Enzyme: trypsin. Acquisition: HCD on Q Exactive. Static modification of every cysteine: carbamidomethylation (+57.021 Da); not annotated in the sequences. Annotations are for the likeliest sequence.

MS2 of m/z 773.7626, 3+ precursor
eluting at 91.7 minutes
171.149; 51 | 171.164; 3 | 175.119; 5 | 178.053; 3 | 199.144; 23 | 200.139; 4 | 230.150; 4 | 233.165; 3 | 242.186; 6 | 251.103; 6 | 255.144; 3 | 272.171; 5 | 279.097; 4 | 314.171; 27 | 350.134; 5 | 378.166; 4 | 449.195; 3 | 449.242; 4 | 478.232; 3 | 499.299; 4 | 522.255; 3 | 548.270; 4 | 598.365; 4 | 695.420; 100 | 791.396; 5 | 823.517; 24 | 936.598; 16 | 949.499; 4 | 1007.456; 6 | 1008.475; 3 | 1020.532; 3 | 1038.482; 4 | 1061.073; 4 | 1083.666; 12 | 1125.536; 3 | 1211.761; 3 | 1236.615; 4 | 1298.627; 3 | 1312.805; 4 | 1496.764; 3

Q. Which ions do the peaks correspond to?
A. {"a2": 171.15, "y1": 175.12, "b2": 199.14, "int. AK": 200.14, "int. TK": 230.15, "int. LK": 242.19, "int. DY-28": 251.10, "y2-17": 255.14, "y2": 272.17, "int. DY": 279.10, "b3": 314.17, "int. DYA": 350.13, "int. VDY": 378.17, "int. DYAK": 478.23, "y4": 499.30, "b5": 548.27, "y5": 598.37, "y6": 695.42, "b7": 791.40, "y7": 823.52, "y8": 936.60, "y18^2+": 1061.07, "y9": 1083.67, "y10": 1211.76, "b11": 1236.62, "y11": 1312.81, "b13": 1496.76}

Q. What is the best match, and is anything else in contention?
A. VVDYAKDTDTKFLKPVNIPR
Chance of being right: 0.99